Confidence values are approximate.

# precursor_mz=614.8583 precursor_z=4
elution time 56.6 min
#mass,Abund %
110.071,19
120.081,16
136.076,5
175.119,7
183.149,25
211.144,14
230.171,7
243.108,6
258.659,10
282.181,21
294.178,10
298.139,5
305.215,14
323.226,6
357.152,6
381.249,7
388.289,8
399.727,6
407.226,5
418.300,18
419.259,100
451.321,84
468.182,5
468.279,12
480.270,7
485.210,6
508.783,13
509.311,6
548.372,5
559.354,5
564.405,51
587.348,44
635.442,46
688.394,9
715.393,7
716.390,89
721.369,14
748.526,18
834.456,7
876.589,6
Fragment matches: 451.321: y1 +K[TMTpro], 564.405: y2 +L, 635.442: y3 +A, 748.526: y4 +L, 876.589: y5 +Q, 419.259: b1 +[TMTpro]-N, 587.348: b3 +PA, 716.390: b4 +E, 559.354: a3, 688.394: a4, 183.149: PI-CO internal, 211.144: PI internal, 243.108: QN internal, 282.181: PIA internal, 298.139: PAE internal, 357.152: QNN internal, 381.249: PIAV internal, 485.210: QNNQ internal, 509.311: PIAVQ internal, 305.215: whole tag
Likeliest peptide: [TMTpro]-NPAEPIAVQNNQQLALK[TMTpro] - almost certain, 99%
Modifications: a TMTpro tag on the N-terminus and a TMTpro tag on K17
Elemental formula: C96[13C]14H184N26[15N]4O32
Precursor error: -0.1 ppm
Intensity explained: 75%
Backbone bonds with an ion: 8 of 16
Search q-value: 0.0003
Protein: Integrator complex subunit 7 (INTS7, Q9NVH2)
Order not fixed by the main ion series: P2-A3, P5-Q12

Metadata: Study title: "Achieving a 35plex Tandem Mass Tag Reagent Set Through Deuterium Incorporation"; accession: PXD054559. This one is from Homo sapiens. The sample: material: cells. The digest was prepared with trypsin. Tandem mass spectra were obtained by HCD.